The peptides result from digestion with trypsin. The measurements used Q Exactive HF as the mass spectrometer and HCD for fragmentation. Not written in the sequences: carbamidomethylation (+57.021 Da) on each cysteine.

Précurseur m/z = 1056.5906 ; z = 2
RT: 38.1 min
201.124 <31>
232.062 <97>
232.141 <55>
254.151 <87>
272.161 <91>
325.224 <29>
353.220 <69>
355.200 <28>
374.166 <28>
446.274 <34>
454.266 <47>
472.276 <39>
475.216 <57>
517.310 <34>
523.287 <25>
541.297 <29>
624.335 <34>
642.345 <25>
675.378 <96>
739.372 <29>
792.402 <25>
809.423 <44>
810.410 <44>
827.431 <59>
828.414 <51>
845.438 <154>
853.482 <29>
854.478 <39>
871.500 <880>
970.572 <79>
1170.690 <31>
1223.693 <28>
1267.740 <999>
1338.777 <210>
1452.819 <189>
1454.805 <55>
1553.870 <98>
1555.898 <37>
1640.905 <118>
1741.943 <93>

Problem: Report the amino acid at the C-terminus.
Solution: R, arginine.

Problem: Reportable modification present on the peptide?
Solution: No modifications to list.

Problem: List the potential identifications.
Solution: GLTVTSTNAPISVPVGTATLGR - 0.99

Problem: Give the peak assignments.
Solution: internal-TV 201.124, y2 232.141, b3-H2O 254.151, b3 272.161, b4-H2O 353.220, internal-PVGT 355.200, internal-STNA 374.166, y4 446.274, b5-H2O 454.266, b5 472.276, y5 517.310, b6-H2O 541.297, b7-H2O 642.345, y7 675.378, b9-H2O 827.431, b9-NH3 828.414, b9 845.438, y9-NH3 854.478, y9 871.500, y10 970.572, y12 1170.690, y13 1267.740, y14 1338.777, y15 1452.819, y16 1553.870, y17 1640.905, y18 1741.943

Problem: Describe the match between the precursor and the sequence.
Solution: The calculated m/z is 1056.5866, so the error is +3.8 ppm.

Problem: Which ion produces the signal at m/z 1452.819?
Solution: The signal at m/z 1452.819 is annotated y15: the last 15 residues (NAPISVPVGTATLGR), charge 1+.

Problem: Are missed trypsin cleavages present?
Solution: Count: 0.

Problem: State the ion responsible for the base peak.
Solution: What appears at m/z 1267.740 is y13, namely the last 13 residues (PISVPVGTATLGR), charge 1+.